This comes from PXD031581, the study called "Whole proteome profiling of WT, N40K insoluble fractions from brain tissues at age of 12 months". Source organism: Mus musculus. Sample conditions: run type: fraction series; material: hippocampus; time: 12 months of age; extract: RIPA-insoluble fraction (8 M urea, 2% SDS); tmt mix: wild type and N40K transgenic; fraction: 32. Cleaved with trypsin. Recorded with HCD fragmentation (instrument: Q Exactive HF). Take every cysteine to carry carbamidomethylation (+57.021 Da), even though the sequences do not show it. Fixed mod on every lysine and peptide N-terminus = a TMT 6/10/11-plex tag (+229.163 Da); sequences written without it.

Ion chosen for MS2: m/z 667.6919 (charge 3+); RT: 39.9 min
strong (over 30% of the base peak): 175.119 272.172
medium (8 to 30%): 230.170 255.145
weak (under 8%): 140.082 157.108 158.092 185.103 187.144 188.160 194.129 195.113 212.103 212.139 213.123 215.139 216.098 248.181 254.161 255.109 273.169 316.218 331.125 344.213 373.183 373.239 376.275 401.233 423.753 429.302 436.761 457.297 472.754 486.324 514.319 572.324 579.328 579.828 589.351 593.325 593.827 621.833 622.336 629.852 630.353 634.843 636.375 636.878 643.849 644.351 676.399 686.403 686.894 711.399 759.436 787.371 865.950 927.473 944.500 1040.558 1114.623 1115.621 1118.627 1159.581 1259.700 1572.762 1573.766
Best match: NIDRTDLQTITNDPR (0.99)
Mods: only the fixed ones
Theoretical neutral mass: 2000.0490 Da
Precursor error: +2.4 ppm
Matched intensity: 76%
Backbone bonds with an ion: 8 of 14
Protein: Collagen alpha-3(VI) chain (Col6a3, E9PWQ3)
Taxon: Mus musculus
Observed mass: 2000.054 Da
Order not fixed by the main ion series: R4-D6, L7-Q8, I10-D13
Peak labels:
y1: 175.119
y2: 272.172
b1: 344.213
b2: 457.297
b3: 572.324
b6: 944.500
b6++: 472.754
b8++: 593.325
b9++: 643.849
y1-H2O: 157.108
y1-NH3: 158.092
y2-H2O: 254.161
y2-NH3: 255.145
b4-NH3: 711.399
b6-NH3: 927.473
b7-NH3: 1040.558
b9-H2O++: 634.843
a1: 316.218
a2: 429.302
int TI-CO: 187.144
int TI: 215.139
int TN: 216.098
int TND: 331.125
int DRT: 373.183
cleaved tag: 230.170
b8++ isotope: 593.827
b9++ isotope: 644.351